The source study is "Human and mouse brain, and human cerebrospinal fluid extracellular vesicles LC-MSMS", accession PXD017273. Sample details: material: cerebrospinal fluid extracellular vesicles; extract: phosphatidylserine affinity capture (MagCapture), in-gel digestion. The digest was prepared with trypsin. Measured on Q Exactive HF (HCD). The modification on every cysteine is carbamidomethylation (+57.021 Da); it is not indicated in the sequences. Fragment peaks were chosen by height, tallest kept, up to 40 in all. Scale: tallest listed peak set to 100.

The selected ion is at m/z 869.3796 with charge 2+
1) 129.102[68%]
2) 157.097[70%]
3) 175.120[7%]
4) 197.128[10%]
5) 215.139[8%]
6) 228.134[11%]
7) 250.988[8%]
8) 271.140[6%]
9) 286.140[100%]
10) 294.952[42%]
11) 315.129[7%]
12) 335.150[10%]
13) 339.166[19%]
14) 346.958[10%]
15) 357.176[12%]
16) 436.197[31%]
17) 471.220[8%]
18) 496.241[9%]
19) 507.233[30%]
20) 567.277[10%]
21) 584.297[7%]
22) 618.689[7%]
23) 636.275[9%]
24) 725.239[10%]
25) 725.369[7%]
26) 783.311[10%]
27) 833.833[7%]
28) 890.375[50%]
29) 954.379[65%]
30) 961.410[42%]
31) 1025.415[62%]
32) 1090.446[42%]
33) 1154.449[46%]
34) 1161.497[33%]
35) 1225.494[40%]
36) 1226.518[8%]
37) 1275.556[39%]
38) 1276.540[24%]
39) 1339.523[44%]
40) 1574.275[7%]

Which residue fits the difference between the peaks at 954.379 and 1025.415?
The two peaks differ by 71.036; this matches alanine (A), residue mass 71.037.

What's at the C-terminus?
Arginine, i.e. R.

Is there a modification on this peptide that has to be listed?
Yes. Modification(s): oxidation on M11.

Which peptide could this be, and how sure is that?
GVEINAEAGNM(ox)EATCR
P(correct): 99%

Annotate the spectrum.
a2 = 129.10; b2 = 157.10; y1 = 175.12; internal-IN = 228.13; b3 = 286.14; internal-NAE = 315.13; y2 = 335.15; internal-EIN-H2O = 339.17; internal-EIN = 357.18; y3 = 436.20; b5-NH3 = 496.24; y4 = 507.23; b6-NH3 = 567.28; b6 = 584.30; y5 = 636.28; y6 = 783.31; y8-CH4SO = 890.38; y8 = 954.38; y9-CH4SO = 961.41; y9 = 1025.42; y10 = 1154.45; y11-CH4SO = 1161.50; y11 = 1225.49; y12 = 1339.52

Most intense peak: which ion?
At m/z 286.140 the ion is b3, which denotes the first 3 residues (GVE), charge 1+.

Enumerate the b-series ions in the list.
b2, b3 and b6.